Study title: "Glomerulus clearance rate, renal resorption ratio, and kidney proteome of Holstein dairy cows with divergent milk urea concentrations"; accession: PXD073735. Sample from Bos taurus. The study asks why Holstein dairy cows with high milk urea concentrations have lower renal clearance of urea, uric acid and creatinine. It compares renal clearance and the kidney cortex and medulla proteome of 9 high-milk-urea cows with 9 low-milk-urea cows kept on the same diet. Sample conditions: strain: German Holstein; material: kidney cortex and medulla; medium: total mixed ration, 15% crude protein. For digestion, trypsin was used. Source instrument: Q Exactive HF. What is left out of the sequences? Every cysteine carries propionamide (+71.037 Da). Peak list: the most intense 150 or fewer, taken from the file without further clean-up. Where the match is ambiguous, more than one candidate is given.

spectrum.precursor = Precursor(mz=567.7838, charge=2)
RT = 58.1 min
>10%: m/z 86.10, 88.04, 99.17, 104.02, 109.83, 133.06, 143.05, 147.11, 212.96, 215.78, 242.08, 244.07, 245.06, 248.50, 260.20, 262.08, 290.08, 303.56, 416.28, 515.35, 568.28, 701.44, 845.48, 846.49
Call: DCGSWVGVIK (confidence 0.99)
Modified residues: only the fixed ones; Chemical formula: C50H79N13O15S; Theoretical neutral mass: 1133.5539 Da; Error: -0.8 ppm; Matched intensity: 63%; Backbone bonds with an ion: 6 of 9; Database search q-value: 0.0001; Source protein: NPC intracellular cholesterol transporter 2 (NPC2, P79345); Species: Bos taurus; Measured neutral mass: 1133.553 Da
Fragment ions:
* 262.08 = a2
* 845.48 = y8
* 86.10 = imm. L/I
* 290.08 = b2
* 416.28 = y4
* 260.20 = y2
* 147.11 = y1
* 515.35 = y5
* 846.49 = y8 M+1
* 701.44 = y6
* 88.04 = a1